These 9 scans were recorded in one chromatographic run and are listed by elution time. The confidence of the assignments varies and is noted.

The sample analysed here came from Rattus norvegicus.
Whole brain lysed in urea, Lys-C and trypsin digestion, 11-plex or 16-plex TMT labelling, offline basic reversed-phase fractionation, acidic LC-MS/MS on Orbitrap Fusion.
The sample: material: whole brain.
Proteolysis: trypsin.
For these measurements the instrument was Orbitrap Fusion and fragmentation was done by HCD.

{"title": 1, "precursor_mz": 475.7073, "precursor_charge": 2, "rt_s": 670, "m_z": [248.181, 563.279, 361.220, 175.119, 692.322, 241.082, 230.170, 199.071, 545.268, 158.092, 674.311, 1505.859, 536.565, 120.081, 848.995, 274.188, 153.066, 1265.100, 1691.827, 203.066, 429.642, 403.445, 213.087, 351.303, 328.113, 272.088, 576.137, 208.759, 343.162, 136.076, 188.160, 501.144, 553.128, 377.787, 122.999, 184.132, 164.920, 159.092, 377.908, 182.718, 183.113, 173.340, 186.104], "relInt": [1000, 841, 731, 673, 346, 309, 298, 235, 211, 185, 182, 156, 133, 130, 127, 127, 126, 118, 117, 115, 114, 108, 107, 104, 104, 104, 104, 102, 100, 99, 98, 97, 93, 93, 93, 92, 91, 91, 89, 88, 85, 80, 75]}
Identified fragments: 175.119 y1 +R, 274.188 y2 +V, 361.220 y3 +S, 563.279 y5 +SD, 692.322 y6 +E, 158.092 y1-NH3, 545.268 y5-H2O, 674.311 y6-H2O, 241.082 b2-H2O, 203.066 internal-SD
Rank 1: (ac)-SEESDSVR (0.90)

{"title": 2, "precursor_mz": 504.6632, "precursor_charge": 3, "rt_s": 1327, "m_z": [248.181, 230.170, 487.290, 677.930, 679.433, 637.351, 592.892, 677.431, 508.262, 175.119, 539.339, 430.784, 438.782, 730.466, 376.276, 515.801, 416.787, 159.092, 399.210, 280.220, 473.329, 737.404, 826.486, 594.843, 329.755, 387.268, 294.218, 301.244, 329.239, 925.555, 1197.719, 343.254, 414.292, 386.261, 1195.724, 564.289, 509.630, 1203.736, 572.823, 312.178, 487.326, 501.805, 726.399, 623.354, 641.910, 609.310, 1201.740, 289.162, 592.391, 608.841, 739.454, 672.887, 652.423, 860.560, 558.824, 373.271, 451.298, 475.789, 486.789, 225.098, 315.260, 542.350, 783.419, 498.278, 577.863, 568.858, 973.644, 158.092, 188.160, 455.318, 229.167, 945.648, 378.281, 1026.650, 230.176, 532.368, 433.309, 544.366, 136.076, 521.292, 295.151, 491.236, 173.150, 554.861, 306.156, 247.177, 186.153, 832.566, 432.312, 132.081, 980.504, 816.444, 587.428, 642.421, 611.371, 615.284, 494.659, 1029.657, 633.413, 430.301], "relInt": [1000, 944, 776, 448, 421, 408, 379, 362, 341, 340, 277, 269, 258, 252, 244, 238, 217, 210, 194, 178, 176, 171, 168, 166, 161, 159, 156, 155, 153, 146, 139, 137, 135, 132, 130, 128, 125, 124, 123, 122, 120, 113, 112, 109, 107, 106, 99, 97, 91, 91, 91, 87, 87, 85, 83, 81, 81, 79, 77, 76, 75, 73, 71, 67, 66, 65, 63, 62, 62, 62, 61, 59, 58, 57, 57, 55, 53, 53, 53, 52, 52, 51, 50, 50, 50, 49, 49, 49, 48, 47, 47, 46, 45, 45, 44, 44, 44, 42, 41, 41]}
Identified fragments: 376.276 y1 +K(tmt), 539.339 y2 +Y, 652.423 y3 +I, 739.454 y4 +S, 826.486 y5 +S, 925.555 y6 +V, 587.428 b1 +(tmt)-K(tmt), 294.218 b1²⁺, 387.268 b3²⁺ +VS, 860.560 b4 +S, 430.784 b4²⁺, 973.644 b5 +I, 487.326 b5²⁺, 568.858 b6²⁺ +Y, 832.566 a4, 945.648 a5, 136.076 immonium Y, 230.170 tag ion
Rank 1: (tmt)-K(tmt)VSSIYK(tmt) (0.90)

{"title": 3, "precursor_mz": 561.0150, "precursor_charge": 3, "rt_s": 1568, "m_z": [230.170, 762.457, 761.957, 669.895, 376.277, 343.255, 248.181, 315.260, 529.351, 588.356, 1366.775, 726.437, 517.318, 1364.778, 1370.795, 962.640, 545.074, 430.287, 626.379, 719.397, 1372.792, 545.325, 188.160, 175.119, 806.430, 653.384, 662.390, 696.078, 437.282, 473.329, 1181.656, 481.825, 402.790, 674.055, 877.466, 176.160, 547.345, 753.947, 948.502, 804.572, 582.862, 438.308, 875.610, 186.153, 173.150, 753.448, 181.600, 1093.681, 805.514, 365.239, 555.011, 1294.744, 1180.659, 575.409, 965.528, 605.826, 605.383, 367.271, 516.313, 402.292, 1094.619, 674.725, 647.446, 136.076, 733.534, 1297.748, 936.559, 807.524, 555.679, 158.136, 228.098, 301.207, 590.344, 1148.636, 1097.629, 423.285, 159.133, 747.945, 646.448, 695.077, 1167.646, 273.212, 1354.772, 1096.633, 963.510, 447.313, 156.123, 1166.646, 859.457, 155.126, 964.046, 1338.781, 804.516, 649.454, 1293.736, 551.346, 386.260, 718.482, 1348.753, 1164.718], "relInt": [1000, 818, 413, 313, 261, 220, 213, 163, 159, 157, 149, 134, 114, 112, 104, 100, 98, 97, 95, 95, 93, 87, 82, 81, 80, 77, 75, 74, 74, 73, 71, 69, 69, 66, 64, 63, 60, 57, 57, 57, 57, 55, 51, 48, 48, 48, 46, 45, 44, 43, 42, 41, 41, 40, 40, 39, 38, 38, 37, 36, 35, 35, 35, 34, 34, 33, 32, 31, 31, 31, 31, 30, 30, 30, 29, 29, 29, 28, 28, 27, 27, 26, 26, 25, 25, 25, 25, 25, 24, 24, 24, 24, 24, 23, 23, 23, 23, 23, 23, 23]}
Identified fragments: 376.277 y1 +K(tmt), 733.534 y2 +K(tmt), 367.271 y2²⁺, 804.572 y3 +A, 402.790 y3²⁺, 1093.681 y6 +ASM, 547.345 y6²⁺, 1338.781 y9 +TGS, 669.895 y9²⁺, 343.255 b1 +(tmt)-L, 588.356 b4 +TGS, 877.466 b7 +ASM, 948.502 b8 +A, 653.384 b9²⁺ +K(tmt), 859.457 b7-H2O, 315.260 a1, 473.329 a3, 555.011 p-H2O³⁺, 230.170 tag ion
Rank 1: (tmt)-LTGSASMAK(tmt)K(tmt) (0.50); alternatively another sequence or form (0.50)

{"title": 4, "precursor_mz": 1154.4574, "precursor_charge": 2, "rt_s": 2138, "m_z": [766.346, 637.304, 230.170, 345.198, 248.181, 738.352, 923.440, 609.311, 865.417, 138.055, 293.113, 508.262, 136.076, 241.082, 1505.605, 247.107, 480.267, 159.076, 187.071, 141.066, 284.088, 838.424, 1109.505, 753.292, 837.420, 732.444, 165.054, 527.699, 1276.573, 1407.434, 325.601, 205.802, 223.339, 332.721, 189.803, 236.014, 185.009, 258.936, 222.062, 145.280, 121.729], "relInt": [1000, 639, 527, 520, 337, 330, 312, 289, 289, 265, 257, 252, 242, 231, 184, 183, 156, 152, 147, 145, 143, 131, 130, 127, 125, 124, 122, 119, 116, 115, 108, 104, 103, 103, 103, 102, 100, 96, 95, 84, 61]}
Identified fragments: 345.198 b1 +(tmt)-D, 508.262 b2 +Y, 637.304 b3 +E, 766.346 b4 +E, 865.417 b5 +V, 293.113 y2-H2O, 480.267 a2, 609.311 a3, 738.352 a4, 837.420 a5, 141.066 internal-SA-H2O, 159.076 internal-SA, 187.071 internal-AD, 136.076 immonium Y, 230.170 tag ion, 838.424 a5+i
Rank 1: (tmt)-DYEEVGADSAEGDDEGEEY (0.70); alternatively another sequence or form (0.30)

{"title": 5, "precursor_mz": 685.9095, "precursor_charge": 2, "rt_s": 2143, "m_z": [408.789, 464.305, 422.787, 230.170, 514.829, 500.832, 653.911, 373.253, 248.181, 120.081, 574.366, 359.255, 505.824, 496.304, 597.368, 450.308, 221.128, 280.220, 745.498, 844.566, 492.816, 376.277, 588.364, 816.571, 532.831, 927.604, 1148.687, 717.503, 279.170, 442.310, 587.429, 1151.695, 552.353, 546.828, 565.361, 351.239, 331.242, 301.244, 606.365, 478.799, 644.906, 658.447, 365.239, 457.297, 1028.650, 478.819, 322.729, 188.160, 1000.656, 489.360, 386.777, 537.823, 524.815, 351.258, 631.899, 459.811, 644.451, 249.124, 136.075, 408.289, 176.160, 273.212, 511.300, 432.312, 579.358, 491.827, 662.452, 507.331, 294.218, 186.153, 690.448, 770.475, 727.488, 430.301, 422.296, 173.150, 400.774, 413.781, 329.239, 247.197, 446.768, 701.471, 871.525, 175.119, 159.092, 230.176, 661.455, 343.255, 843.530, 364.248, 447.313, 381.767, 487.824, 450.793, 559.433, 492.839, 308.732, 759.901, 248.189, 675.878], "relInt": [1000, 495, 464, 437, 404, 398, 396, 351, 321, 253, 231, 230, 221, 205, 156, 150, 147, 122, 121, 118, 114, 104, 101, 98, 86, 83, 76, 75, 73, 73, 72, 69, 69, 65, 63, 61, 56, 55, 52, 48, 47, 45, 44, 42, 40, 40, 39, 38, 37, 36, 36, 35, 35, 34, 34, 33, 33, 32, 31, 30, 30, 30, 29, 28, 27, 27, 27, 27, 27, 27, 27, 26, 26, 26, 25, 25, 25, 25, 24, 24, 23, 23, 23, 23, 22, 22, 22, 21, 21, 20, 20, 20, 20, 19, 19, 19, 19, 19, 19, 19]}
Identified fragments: 279.170 y2 +FL, 587.429 b1 +(tmt)-K(tmt), 644.451 b2 +G, 745.498 b3 +T, 844.566 b4 +V, 422.787 b4²⁺, 496.304 b5²⁺ +M(ox), 546.828 b6²⁺ +T, 727.488 b3-H2O, 413.781 b4-H2O²⁺, 927.604 b5-CH4SO, 1028.650 b6-CH4SO, 537.823 b6-H2O²⁺, 559.433 a1, 717.503 a3, 816.571 a4, 653.911 p-CH4SO²⁺, 120.081 immonium F, 230.170 tag ion
Rank 1: (tmt)-K(tmt)GTVM(ox)TFL (0.70); alternatively another sequence or form (0.30)

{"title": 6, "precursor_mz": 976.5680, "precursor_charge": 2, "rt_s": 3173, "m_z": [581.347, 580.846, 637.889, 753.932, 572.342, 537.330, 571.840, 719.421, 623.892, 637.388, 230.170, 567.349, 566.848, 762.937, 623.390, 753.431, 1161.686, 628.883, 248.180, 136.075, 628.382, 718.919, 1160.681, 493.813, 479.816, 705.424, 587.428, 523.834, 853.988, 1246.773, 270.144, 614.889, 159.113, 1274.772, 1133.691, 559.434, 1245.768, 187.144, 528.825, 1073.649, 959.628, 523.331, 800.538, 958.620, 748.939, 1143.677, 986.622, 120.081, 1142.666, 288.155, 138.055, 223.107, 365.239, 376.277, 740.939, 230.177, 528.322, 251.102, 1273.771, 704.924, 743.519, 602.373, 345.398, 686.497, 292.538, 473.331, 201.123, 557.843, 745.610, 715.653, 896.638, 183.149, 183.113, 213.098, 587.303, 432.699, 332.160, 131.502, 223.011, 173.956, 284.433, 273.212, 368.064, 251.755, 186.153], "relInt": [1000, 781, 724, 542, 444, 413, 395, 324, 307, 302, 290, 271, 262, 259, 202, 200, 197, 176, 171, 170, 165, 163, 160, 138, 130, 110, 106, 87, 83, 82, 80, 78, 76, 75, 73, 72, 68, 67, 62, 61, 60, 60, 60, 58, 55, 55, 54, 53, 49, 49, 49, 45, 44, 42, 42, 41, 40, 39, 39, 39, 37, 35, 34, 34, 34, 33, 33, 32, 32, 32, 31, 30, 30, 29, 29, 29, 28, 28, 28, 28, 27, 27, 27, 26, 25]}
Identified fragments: 587.428 b1 +(tmt)-K(tmt), 686.497 b2 +V, 743.519 b3 +G, 800.538 b4 +G, 986.622 b5 +W, 1073.649 b6 +S, 1160.681 b7 +S, 580.846 b7²⁺, 1273.771 b8 +I, 637.388 b8²⁺, 718.919 b9²⁺ +Y, 1142.666 b7-H2O, 571.840 b7-H2O²⁺, 628.382 b8-H2O²⁺, 753.431 b10-H2O²⁺, 853.988 b12-NH3²⁺, 559.434 a1, 958.620 a5, 1245.768 a8, 270.144 internal-SSI-H2O, 288.155 internal-SSI, 136.075 immonium Y, 230.170 tag ion, 572.342 b7-H2O²⁺+i, 581.347 b7²⁺+i, 628.883 b8-H2O²⁺+i, 959.628 a5+i, 1143.677 b7-H2O+i, 1161.686 b7+i, 1246.773 a8+i
Rank 1: (tmt)-K(tmt)VGGWSSIYSVTIP (0.75); alternatively another sequence or form (0.25)

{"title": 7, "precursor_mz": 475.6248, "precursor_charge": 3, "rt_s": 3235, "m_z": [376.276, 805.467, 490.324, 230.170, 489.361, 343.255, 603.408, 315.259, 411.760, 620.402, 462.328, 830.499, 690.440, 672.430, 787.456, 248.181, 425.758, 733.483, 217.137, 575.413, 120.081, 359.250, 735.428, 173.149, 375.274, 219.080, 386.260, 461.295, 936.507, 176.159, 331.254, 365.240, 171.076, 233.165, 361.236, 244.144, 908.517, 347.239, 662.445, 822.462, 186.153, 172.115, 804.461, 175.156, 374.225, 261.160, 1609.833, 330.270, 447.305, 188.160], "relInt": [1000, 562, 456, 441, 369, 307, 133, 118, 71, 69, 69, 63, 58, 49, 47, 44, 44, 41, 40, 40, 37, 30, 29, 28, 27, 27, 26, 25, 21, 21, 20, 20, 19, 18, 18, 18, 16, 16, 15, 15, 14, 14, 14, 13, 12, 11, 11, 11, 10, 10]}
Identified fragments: 376.276 y1 +K(tmt), 489.361 y2 +I, 620.402 y3 +M, 735.428 y4 +D, 822.462 y5 +S, 343.255 b1 +(tmt)-L, 490.324 b2 +F, 603.408 b3 +L, 690.440 b4 +S, 805.467 b5 +D, 936.507 b6 +M, 359.250 y1-NH3, 672.430 b4-H2O, 787.456 b5-H2O, 315.259 a1, 462.328 a2, 575.413 a3, 662.445 a4, 908.517 a6, 233.165 internal-FL-CO, 261.160 internal-FL, 120.081 immonium F, 230.170 tag ion
Rank 1: (tmt)-LFLSDMIK(tmt) (0.99)

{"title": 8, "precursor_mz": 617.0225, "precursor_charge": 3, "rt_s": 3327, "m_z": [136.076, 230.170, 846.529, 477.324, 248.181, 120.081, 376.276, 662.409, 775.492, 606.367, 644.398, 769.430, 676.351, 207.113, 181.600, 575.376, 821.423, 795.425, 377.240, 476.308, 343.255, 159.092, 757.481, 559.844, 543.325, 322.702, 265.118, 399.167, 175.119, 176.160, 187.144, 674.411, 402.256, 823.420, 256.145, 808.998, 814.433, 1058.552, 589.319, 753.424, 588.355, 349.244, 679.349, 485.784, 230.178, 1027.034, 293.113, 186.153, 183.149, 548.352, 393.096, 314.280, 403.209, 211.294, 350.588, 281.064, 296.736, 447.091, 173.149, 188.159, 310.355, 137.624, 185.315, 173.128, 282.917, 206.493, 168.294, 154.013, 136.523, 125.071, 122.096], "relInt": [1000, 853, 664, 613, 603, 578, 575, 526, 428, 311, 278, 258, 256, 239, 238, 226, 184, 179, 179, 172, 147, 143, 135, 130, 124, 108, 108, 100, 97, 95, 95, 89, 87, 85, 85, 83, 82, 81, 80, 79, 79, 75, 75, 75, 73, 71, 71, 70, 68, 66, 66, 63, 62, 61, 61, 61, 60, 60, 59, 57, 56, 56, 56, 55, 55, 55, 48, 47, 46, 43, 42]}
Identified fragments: 376.276 y1 +K(tmt), 477.324 y2 +T, 606.367 y3 +E, 769.430 y4 +Y, 377.240 b1 +(tmt)-F, 476.308 b2 +V, 575.376 b3 +V, 662.409 b4 +S, 775.492 b5 +L, 846.529 b6 +A, 588.355 y3-H2O, 644.398 b4-H2O, 757.481 b5-H2O, 349.244 a1, 265.118 internal-YE-CO, 293.113 internal-YE, 120.081 immonium F, 136.076 immonium Y, 230.170 tag ion
Rank 1: (tmt)-FVVSLAYAYETK(tmt) (0.99)

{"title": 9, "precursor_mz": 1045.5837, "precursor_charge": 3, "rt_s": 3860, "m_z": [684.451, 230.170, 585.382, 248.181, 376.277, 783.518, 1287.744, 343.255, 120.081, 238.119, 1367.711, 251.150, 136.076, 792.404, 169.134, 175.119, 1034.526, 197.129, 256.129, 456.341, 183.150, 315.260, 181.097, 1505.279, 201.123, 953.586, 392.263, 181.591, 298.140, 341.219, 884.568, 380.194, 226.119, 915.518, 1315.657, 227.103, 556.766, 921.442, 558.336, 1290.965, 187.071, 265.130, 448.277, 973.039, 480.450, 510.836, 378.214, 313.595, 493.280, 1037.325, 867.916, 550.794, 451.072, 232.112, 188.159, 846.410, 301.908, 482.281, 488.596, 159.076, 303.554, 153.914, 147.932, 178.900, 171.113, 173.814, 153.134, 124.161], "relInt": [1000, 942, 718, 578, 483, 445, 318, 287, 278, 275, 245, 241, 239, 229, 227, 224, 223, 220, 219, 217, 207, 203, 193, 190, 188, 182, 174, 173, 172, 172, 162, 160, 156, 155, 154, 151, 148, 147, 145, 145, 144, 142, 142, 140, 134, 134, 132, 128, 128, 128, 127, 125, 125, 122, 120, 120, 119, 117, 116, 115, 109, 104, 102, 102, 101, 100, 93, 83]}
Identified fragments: 175.119 y1 +R, 792.404 y7, 921.442 y8 +E, 1034.526 y9 +L, 1367.711 y12 +PVH, 343.255 b1 +(tmt)-L, 456.341 b2 +L, 585.382 b3 +E, 684.451 b4 +V, 783.518 b5 +V, 884.568 b6 +T, 953.586 b7-H2O, 315.260 a1, 238.119 internal-PTG-H2O, 256.129 internal-PTG, 380.194 internal-HLE, 493.280 internal-HLEL, 230.170 tag ion
Rank 1: (tmt)-LLEVVTSISDIPTGIPVHLELASMTNR (0.90)